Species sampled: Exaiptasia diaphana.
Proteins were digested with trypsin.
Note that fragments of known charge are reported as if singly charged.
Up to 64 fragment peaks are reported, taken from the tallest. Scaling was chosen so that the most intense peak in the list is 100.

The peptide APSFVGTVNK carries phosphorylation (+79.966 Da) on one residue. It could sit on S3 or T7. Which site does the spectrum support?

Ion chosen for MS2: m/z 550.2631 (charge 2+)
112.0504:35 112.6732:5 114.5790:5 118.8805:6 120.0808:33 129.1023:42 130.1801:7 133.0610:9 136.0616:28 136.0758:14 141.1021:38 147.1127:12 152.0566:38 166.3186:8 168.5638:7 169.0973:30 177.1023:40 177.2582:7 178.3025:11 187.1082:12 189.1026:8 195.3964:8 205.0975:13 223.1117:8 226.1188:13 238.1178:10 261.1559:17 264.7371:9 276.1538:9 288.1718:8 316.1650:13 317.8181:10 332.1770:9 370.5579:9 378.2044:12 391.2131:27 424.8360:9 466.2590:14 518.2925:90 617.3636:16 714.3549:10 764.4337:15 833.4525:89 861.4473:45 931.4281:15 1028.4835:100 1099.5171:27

The modification lies on S3, hence APS[Phospho]FVGTVNK. The assignment to S3 agrees with y5+ at 518.2925, y6+ at 617.3636 and y7+ at 764.4337, while the assignment to T7 does not.

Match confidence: confident, 99%
Marked peaks: 120.08: immonium F, 129.10: y1-H2O+, 141.10: a2+, 147.11: y1+, 169.10: b2+, 238.12: b3-H3PO4+, 261.16: y2+, 518.29: y5+, 617.36: y6+, 764.43: y7+, 833.45: y8-H3PO4+, 931.43: y8+, 1028.48: y9+, 1099.52: parent+